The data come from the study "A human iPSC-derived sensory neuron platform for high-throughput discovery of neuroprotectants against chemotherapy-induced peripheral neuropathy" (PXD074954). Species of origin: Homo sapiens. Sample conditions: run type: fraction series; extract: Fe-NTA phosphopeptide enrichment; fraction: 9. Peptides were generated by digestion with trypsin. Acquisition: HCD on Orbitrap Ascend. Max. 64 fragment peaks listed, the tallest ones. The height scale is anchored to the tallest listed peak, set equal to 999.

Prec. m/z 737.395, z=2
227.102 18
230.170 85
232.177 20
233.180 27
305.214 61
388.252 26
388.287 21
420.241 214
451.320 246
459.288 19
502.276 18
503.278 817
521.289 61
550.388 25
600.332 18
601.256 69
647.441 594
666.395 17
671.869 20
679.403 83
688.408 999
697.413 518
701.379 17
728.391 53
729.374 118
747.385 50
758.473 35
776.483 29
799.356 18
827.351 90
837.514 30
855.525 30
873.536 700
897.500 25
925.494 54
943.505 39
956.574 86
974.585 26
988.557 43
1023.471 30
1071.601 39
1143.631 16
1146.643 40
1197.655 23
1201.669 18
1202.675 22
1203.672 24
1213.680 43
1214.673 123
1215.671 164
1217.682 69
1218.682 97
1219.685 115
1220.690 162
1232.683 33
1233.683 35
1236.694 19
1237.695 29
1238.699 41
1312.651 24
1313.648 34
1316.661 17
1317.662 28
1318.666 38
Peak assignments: 227.102 is internal PE, 305.214 is intact tag, 420.241 is b(1), 451.320 is y(1), 503.278 is b(2)-98, 550.388 is y(2), 600.332 is b(3)-98, 601.256 is b(2), 647.441 is y(3), 688.408 is parent-98^2+, 728.391 is parent-18^2+, 729.374 is b(4)-98, 758.473 is y(4)-18, 776.483 is y(4), 799.356 is a(4), 827.351 is b(4), 855.525 is y(5)-18, 873.536 is y(5), 925.494 is b(6)-98, 956.574 is y(6)-98, 1023.471 is b(6)
Leading candidate: (+304.21)-DT(+79.97)PEPVK(+304.21)
Estimated probability: 99%
Other possibilities: nothing close
Mods: a TMTpro tag on the N-terminus, phosphorylation on T2 and a TMTpro tag on K7
Elemental formula: C50[13C]14H107N10[15N]4O22P
Calculated mass: 1472.7773 Da
Matched intensity: 64%
Cleavages seen: 6 of 6
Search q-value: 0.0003
Species: Homo sapiens
Neutral mass: 1472.775 Da